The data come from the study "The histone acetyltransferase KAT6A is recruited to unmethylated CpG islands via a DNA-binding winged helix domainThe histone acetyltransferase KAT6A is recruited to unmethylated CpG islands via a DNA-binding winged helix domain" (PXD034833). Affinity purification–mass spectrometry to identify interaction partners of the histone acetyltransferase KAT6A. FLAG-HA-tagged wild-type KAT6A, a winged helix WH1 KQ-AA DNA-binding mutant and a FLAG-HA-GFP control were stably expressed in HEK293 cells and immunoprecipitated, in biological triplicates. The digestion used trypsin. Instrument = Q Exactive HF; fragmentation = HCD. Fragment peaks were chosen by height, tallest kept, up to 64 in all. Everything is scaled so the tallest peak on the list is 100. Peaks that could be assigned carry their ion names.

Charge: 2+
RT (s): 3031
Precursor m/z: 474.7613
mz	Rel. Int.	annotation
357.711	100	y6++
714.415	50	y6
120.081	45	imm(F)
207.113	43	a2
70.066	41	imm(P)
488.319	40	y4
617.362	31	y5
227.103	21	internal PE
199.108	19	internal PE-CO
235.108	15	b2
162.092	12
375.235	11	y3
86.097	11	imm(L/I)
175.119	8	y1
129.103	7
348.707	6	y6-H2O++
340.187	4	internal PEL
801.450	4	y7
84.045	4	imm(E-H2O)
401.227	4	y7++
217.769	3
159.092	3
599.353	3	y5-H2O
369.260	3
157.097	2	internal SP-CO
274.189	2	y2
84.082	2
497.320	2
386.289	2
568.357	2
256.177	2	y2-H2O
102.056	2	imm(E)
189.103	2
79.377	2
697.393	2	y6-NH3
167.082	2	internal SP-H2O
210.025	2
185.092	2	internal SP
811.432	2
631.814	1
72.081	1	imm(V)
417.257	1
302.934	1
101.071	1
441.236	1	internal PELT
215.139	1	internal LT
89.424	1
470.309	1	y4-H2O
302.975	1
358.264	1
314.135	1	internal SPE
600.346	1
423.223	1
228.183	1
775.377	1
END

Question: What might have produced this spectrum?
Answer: FSPELTVR (99%)

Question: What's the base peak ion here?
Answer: The m/z 357.711 peak is y6++, meaning the last 6 residues (PELTVR), charge 2+.

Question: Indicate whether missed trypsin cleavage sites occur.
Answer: Zero.

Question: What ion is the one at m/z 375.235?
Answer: m/z 375.235 is y3: the last 3 residues (TVR), charge 1+.